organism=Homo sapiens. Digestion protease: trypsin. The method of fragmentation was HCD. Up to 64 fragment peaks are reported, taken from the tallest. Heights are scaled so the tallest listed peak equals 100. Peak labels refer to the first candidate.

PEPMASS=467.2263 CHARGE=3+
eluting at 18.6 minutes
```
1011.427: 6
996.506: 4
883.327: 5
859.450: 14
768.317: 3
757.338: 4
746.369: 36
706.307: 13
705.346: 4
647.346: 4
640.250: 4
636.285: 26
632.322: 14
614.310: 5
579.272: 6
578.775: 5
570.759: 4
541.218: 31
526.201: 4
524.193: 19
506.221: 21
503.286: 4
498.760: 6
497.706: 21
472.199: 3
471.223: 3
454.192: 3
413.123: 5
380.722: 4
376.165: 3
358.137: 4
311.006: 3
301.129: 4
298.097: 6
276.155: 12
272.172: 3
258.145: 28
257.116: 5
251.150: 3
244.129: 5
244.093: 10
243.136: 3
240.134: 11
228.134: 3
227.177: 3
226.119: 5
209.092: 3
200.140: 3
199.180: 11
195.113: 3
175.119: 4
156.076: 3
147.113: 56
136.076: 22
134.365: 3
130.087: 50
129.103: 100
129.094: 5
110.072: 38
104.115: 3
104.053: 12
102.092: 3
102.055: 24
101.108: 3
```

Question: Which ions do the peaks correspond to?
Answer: 129.10 = y1-H2O; 147.11 = y1; 130.09 = y1-NH3; 110.07 = H immonium; 746.37 = y6; 541.22 = b4; 258.15 = y2-H2O; 636.29 = y10^2+; 102.06 = E immonium; 497.71 = b8-NH3^2+; 506.22 = b8^2+; 524.19 = b4-NH3; 859.45 = y7; 632.32 = y5; 276.16 = y2; 244.09 = internal NE; 298.10 = internal C(cam)H; 498.76 = y8^2+; 1011.43 = b8; 579.27 = y9^2+ M+1; 226.12 = b2-H2O; 413.12 = internal N(deam)C(cam)H; 578.78 = y9^2+; 244.13 = b2; 614.31 = y5-H2O; 503.29 = y4; 996.51 = y8; 358.14 = internal NEN; 376.17 = a3; 228.13 = internal LN; 251.15 = internal HL; 243.14 = y4-H2O^2+; 200.14 = internal LN-CO; 101.11 = a1

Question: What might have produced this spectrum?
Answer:
  KN(deam)C(cam)HLNENIEK	confident

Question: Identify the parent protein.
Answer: Isopentenyl-diphosphate Delta-isomerase 1 (IDI1, Q13907), residues 37 to 47.

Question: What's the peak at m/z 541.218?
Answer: m/z 541.218, ion b4, the first 4 residues (KNCH), charge 1+.

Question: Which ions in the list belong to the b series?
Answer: b2, b4 and b8.

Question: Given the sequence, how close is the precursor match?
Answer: The error is +0.6 ppm, given a calculated m/z of 467.2260.